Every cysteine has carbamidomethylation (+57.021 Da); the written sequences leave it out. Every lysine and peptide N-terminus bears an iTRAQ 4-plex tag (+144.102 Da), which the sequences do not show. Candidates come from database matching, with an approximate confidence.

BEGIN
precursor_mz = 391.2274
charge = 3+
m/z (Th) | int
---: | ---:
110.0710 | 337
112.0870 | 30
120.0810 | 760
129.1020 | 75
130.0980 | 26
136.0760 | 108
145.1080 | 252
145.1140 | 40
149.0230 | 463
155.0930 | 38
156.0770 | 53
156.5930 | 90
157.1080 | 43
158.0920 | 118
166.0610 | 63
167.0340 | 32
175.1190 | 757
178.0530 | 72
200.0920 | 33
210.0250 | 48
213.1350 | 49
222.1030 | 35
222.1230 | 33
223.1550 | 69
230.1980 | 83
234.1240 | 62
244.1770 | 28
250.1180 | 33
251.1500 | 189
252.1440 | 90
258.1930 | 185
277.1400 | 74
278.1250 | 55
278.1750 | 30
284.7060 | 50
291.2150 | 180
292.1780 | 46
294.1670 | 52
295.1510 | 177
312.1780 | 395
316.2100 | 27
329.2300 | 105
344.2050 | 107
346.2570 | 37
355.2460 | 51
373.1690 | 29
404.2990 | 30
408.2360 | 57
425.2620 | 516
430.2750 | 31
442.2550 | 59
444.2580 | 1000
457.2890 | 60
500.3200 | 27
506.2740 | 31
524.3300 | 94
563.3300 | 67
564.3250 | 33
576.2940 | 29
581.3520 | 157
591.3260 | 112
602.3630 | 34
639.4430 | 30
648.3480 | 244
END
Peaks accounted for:
- 110.0710: Imm-H
- 112.0870: Imm-R-NH3
- 120.0810: Imm-F
- 145.1080: cleaved tag
- 156.5930: y2^2
- 157.1080: y1-H2O
- 158.0920: y1-NH3
- 175.1190: y1
- 213.1350: y3^2
- 223.1550: internal LH-CO
- 230.1980: a1
- 251.1500: internal LH
- 258.1930: b1
- 294.1670: y2-H2O
- 295.1510: y2-NH3
- 312.1780: y2
- 329.2300: b2
- 408.2360: y3-NH3
- 425.2620: y3
- 444.2580: b3
- 524.3300: y4
- 563.3300: a4
- 564.3250: y5-NH3
- 581.3520: y5
- 591.3260: b4
- 648.3480: b5
Best match: LADFGVLHR - 0.99
Modified residues: only the fixed ones; Elemental formula: C51[13C]3H86N15[15N]O13; Calculated mass: 1170.6631 Da; Mass error: -2.3 ppm; Share of listed intensity explained: 72%; Cleavages seen: 8 of 8; Source protein: Threonine--tRNA ligase 1, cytoplasmic (Tars1, Q9D0R2); Residues: 433-441; Observed mass: 1170.660 Da; Order not shown by the fragments: none

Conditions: The analysed material came from Mus musculus. Sample details: material: sperm; itraq mix: Cmtm4 knockout and wild type. Protease used: trypsin. Spectra were acquired on Q Exactive.